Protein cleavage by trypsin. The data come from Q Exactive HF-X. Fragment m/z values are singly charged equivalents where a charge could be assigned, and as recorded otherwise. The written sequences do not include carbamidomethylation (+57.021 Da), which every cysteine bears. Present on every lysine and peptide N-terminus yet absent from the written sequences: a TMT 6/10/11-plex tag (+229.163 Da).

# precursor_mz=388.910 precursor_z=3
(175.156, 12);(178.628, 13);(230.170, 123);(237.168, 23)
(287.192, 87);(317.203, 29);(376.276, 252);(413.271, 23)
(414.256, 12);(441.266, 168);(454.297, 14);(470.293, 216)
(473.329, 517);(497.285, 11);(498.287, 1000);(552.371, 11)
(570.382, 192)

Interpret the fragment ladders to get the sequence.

Precursor m/z 388.910, charge 3+, neutral mass 1163.708 Da.

y ladder (C-terminus first), start = water + proton (19.018):
y1 376.276: +357.258 = K(+229.16)
y2 473.329: +97.053 = P
y3 570.382: +97.053 = P
From the last y ion to the intact peptide (MH+): 594.33 = a gap of unknown composition

The b ladder begins at 1.007 (a proton) and is read from the N-terminus:
b1 287.192: +286.185 = G with the terminal +229.16
b3 441.266: +154.074 = a mass that would fit G + P
b4 498.287: +57.021 = G

Given the precursor mass, the b ion at 498.287 and the y ion at 570.382 break bonds that are 97.05 apart: P

So far the sequence reads G[154.074 Da]GPPPK, with masses in place of the unread parts.

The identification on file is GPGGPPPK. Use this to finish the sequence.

154.074: PG, 154.074 by calculation
Total: 1163.707 Da calculated, 1163.708 Da from the precursor.

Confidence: confident
Peak assignments: 230.170 is cleaved tag, 237.168 is y(2)^2, 287.192 is b(1), 376.276 is y(1), 413.271 is a(3), 441.266 is b(3), 470.293 is a(4), 473.329 is y(2), 498.287 is b(4), 552.371 is y(3)-H2O, 570.382 is y(3)